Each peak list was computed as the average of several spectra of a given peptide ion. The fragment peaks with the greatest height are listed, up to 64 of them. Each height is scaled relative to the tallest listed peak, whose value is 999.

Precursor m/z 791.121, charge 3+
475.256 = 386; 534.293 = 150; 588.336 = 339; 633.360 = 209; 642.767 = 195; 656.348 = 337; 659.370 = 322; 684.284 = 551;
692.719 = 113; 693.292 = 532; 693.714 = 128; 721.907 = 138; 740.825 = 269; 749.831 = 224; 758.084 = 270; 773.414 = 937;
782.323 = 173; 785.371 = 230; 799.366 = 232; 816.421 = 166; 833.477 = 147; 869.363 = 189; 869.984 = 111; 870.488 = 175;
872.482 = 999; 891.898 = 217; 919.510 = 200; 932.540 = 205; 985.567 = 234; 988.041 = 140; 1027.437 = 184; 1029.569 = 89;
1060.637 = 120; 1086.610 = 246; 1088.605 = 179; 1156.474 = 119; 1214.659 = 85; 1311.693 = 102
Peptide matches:
1) VPVTHVTVVKPGEVLEVQVWR - 99%
Share of listed intensity explained: 29% | Stretches of unproven order: P2-V3, T7-V8, G12-V14, E16-R21
Interpreted peaks:
534.293  b5
633.360  b6
656.348  y11++
692.719  y18+++
721.907  b14++
758.084  y20+++
816.421  y6
833.477  b8
869.984  y15++
870.488  y15++ M+1
919.510  y16++
932.540  b9
988.041  y17++
1029.569  y18-H2O++
1060.637  b10
1214.659  y10
1311.693  y11

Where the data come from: Source organism: Zea mays. Method used for fragmentation: CID.